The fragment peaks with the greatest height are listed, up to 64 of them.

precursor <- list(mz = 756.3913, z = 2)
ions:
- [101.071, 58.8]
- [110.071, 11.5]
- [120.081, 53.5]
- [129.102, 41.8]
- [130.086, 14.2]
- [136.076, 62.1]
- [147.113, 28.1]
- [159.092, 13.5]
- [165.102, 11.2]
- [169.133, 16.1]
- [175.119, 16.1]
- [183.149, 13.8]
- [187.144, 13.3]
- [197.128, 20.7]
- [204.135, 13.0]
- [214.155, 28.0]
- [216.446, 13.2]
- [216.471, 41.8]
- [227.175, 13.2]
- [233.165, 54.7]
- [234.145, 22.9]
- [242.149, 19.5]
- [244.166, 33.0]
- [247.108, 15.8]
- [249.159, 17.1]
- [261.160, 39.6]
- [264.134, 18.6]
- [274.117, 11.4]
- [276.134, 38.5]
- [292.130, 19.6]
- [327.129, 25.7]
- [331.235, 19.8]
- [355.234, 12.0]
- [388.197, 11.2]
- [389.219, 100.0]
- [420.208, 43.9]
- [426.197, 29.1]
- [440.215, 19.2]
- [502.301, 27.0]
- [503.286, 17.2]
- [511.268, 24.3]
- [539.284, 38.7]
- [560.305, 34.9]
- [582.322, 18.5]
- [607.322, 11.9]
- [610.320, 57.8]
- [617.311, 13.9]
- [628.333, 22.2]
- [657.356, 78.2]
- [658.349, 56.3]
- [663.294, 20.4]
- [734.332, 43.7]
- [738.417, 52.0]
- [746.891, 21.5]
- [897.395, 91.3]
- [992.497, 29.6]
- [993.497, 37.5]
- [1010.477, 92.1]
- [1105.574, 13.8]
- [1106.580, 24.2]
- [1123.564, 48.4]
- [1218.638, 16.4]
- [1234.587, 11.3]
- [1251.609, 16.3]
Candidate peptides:
- IFQILYANEGESK, near certain, 99%
Mods: none; Elemental formula: C69H106N16O22; Intensity explained: 50%; Bonds covered: 9 of 12; Protein: Rho-associated protein kinase 2 (ROCK2, O75116); Residues: 1227-1239; Species: Homo sapiens; Observed mass: 1510.768 Da
Ions assigned: y1+ 147.113; y2+ 234.145; y4+ 420.208; y6+ 663.294; y7+ 734.332; y8+ 897.395; y9+ 1010.477; y10+ 1123.564; b2+ 261.160; b3+ 389.219; b4+ 502.301; y1-H2O+ 129.102; y1-NH3+ 130.086; y11-NH3+ 1234.587; y11-H2O++ 617.311; a2+ 233.165; internal-QI-CO 214.155; internal-IL 227.175; internal-QI 242.149; internal-FQ 276.134; internal-QIL 355.234; immonium Q 101.071; immonium F 120.081; immonium Y 136.076

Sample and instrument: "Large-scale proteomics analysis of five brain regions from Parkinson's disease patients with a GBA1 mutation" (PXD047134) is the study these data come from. Taxonomy: Homo sapiens. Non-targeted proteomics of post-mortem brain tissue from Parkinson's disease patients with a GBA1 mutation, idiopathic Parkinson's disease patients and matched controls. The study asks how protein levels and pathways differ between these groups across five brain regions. Recorded for this sample: material: brain tissue; clinical group: control. Proteins were cut into peptides with trypsin. Tandem mass spectra were obtained on Q Exactive HF by means of HCD fragmentation.